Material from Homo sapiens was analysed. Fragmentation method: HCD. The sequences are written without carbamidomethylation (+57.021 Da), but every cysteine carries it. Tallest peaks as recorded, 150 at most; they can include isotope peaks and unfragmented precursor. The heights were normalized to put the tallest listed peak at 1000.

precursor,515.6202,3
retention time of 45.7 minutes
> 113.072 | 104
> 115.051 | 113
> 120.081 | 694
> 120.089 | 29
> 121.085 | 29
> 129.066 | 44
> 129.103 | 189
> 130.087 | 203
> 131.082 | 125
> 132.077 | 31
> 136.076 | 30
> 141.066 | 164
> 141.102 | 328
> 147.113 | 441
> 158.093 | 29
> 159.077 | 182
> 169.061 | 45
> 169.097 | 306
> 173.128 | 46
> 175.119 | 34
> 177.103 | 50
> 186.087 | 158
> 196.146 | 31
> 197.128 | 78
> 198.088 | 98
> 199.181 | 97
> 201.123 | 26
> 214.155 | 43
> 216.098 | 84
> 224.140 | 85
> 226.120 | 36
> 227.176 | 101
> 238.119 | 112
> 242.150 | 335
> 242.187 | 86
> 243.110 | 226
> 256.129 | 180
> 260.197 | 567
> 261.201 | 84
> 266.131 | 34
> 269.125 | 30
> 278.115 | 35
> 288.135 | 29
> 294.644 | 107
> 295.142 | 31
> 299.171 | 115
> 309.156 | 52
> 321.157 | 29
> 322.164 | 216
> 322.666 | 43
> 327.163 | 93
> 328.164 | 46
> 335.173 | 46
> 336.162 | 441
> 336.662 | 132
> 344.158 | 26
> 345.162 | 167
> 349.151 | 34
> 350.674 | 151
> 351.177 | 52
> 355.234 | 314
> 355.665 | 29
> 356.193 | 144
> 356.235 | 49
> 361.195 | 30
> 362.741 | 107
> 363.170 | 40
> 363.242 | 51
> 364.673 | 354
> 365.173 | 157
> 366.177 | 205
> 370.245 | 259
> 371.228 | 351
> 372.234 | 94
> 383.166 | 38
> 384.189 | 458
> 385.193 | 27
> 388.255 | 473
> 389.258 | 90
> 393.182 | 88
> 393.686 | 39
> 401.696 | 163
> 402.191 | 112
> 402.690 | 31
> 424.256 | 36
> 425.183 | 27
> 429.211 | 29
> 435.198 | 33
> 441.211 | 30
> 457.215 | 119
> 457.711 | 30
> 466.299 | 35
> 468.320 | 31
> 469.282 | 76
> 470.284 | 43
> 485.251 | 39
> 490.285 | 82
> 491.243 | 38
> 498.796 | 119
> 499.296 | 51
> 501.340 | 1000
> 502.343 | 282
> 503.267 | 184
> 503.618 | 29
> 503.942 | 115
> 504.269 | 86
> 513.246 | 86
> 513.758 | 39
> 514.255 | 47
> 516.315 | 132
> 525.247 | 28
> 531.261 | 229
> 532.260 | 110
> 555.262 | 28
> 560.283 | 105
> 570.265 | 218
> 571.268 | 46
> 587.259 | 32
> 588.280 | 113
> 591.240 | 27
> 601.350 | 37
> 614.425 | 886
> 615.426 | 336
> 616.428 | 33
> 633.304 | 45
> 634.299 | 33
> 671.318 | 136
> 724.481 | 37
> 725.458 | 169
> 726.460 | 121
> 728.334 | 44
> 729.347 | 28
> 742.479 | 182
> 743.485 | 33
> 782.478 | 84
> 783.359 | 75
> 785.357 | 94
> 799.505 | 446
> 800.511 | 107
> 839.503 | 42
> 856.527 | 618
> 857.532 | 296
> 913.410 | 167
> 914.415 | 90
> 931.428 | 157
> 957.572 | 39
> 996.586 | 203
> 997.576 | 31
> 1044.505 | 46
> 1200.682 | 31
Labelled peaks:
y1 +K: 147.113
y2 +L: 260.197
y3 +Q: 388.255
y4 +L: 501.340
y5 +L: 614.425
y6 +Q: 742.479
y7 +G: 799.505
y8 +G: 856.527
y9 +T: 957.572
b2 +PA: 169.097
b3 +S: 256.129
b4 +A: 327.163
b5 +G: 384.189
b6 +F: 531.261
b7 +G: 588.280
b11: 931.428
b12 +L: 1044.505
y1-18: 129.103
y1-17: 130.087
y2-18: 242.187
y3-18: 370.245
y3-17: 371.228
y6-17: 725.458
y7-17: 782.478
y8-17: 839.503
y10-18: 996.586
y10-17: 997.576
y10-18(2+): 498.796
y12-18: 1200.682
b3-18: 238.119
b4-18: 309.156
b5-18: 366.177
b6-18: 513.246
b7-18: 570.265
b8-18: 671.318
b9-18: 728.334
b10-18: 785.357
b11-18: 913.410
a2: 141.102
a4: 299.171
a5: 356.193
a7: 560.283
int(GG): 115.051
int(AG): 129.066
int(AS-28): 131.082
int(AS-18): 141.066
int(GQ-28): 158.093
int(AS): 159.077
int(GQ): 186.087
int(SAG-18): 198.088
int(LL-28): 199.181
int(QL-28): 214.155
int(SAG): 216.098
int(LL): 227.176
int(QL): 242.150
int(GGQ): 243.110
int(TGGQ): 344.158
int(QLL): 355.234
int(SAGF): 363.170
int(LLQL): 468.320
imm F: 120.081
imm F 13C: 121.085
y2 13C: 261.201
b4 13C: 328.164
int(QLL) 13C: 356.235
y3-17 13C: 372.234
b5 13C: 385.193
y3 13C: 389.258
y10-18(2+) 13C: 499.296
y4 13C: 502.343
b6 13C: 532.260
b7-18 13C: 571.268
y5 13C: 615.426
y5 13C2: 616.428
y6-17 13C: 726.460
y6 13C: 743.485
y7 13C: 800.511
y8 13C: 857.532
b11-18 13C: 914.415
Sequence: PASAGFGTGGQLLQLK 0.99
Calculated monoisotopic mass: 1543.8358 Da; Precursor mass error: +1.9 ppm; Organism: Homo sapiens; Order taken from the database: P1-A2